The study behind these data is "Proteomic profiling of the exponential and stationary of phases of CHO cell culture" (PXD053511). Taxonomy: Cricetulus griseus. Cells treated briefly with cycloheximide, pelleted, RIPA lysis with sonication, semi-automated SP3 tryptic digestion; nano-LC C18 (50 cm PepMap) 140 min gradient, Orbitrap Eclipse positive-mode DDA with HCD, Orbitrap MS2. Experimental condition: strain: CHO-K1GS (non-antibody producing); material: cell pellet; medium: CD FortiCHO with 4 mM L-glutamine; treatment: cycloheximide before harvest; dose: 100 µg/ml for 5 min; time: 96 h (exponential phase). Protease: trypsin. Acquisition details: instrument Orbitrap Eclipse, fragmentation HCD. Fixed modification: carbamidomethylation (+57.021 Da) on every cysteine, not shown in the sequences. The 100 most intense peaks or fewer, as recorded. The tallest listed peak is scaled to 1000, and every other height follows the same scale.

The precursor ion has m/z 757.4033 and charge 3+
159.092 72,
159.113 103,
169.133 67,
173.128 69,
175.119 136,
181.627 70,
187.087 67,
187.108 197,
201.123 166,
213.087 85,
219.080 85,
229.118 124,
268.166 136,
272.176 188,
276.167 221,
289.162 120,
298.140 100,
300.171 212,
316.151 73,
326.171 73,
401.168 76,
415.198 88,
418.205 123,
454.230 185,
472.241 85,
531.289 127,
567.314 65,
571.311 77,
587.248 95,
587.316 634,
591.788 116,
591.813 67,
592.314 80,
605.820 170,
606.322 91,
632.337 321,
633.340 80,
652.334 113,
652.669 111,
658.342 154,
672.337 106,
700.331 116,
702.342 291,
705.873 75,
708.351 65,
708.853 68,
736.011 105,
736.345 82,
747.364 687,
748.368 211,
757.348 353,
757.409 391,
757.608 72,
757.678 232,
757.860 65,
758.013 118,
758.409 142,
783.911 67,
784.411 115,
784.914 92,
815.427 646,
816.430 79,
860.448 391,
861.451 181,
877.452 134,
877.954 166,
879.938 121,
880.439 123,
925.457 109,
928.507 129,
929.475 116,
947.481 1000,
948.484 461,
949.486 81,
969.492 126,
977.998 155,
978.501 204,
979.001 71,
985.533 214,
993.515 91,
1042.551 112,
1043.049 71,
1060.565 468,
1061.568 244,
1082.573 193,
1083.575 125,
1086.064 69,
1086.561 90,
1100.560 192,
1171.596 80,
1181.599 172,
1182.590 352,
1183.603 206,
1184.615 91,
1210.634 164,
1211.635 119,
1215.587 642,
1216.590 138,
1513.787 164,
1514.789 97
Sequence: VSVEDKVPDLQLSLDTLENR
Conf.: 0.99
PTMs: none; Monoisotopic mass: 2269.1802 Da; Precursor mass error: +3.5 ppm; Matched intensity: 48%; Backbone bonds with an ion: 15 of 19; Precursor neutral mass: 2269.188 Da; Residues the ladder does not order: V3-K6, P8-D9
Fragment matches:
- 947.481: y8
- 747.364: y6
- 1060.565: y9
- 948.484: y8 13C
- 860.448: y7
- 632.337: y5
- 1061.568: y9 13C
- 748.368: y6 13C
- 187.108: b2
- 1082.573: b10
- 454.230: internal-PDLQ
- 861.451: y7 13C
- 605.820: b11 2+
- 201.123: internal-LS
- 1210.634: b11
- 1513.787: y13
- 658.342: b6
- 175.119: y1
- 268.166: b3-H2O
- 531.289: y4
- 969.492: b9
- 1083.575: b10 13C
- 229.118: internal-VE
- 418.205: y3
- 289.162: y2
- 1211.635: b11 13C
- 929.475: y8-H2O
- 1042.551: y18 2+
- 159.113: a2
- 298.140: internal-SVE-H2O
- 1514.789: y13 13C
- 606.322: b11 2+ 13C
- 1086.561: y19 2+ 13C
- 472.241: internal-VEDK
- 213.087: internal-PD
- 949.486: y8 13C2
- 1171.596: y10-NH3
- 633.340: y5 13C
- 705.873: b13 2+
- 326.171: internal-PDL
- 316.151: internal-SVE
- 1043.049: y18 2+ 13C
- 1086.064: y19 2+
- 173.128: internal-LS-CO
- 567.314: internal-PDLQL